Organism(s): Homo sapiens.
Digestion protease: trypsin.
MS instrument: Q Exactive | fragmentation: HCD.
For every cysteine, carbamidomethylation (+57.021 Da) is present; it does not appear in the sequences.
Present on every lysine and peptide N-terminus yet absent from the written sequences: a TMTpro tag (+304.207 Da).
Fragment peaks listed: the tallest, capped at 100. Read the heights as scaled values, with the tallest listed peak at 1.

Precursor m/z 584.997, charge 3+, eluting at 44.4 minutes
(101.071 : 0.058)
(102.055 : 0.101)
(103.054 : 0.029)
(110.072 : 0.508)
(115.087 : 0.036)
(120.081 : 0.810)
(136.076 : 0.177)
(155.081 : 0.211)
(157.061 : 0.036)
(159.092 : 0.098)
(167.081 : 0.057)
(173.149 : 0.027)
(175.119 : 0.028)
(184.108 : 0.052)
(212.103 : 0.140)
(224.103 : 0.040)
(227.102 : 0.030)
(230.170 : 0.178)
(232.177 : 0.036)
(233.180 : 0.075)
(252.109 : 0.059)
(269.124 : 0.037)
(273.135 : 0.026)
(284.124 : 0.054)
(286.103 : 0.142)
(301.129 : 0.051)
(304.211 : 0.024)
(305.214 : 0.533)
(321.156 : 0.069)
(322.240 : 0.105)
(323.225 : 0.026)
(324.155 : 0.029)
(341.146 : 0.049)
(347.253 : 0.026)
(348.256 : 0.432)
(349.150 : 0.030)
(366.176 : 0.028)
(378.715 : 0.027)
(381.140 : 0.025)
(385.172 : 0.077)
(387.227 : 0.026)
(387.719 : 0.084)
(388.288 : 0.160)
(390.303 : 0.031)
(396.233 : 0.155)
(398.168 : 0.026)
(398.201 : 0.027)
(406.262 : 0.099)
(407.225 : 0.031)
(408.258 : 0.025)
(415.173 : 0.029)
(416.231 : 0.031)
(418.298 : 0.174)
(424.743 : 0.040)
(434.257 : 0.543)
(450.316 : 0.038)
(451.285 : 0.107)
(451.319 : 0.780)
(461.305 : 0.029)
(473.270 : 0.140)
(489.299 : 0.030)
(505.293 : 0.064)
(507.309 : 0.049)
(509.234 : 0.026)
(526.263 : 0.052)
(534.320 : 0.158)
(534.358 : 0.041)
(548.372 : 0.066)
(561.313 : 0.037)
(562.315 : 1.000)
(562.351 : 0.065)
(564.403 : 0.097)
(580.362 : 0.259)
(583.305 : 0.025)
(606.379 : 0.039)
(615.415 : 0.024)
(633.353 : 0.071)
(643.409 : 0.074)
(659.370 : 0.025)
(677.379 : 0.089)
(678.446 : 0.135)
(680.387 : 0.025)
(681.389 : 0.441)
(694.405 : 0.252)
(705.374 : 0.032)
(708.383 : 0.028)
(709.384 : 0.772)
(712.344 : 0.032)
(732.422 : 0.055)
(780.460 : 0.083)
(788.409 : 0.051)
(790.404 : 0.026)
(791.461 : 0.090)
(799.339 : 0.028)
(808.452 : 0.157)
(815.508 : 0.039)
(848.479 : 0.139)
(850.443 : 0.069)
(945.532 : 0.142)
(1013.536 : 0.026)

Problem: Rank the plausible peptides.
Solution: EQFVPGPNEK
Estimated probability: 99%

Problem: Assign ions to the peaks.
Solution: immonium Q 101.071, immonium E 102.055, immonium F 120.081, PG internal 155.081, PN-CO internal 184.108, PN internal 212.103, GPN internal 269.124, intact tag 305.214, PNE internal 341.146, PGPN internal 366.176, y4-H2O^2+ 387.227, y4-NH3^2+ 387.719, y4^2+ 396.233, GPNE internal 398.168, a1 406.262, y5-NH3^2+ 416.231, y5^2+ 424.743, b1 434.257, y1 451.319, y6^2+ 473.270, a2 534.320, b2 562.315, y2-H2O 562.351, y2 580.362, y3-NH3 677.379, a3 681.389, y3 694.405, b3 709.384, a4 780.460, y4 791.461, b4 808.452, y5 848.479, y6 945.532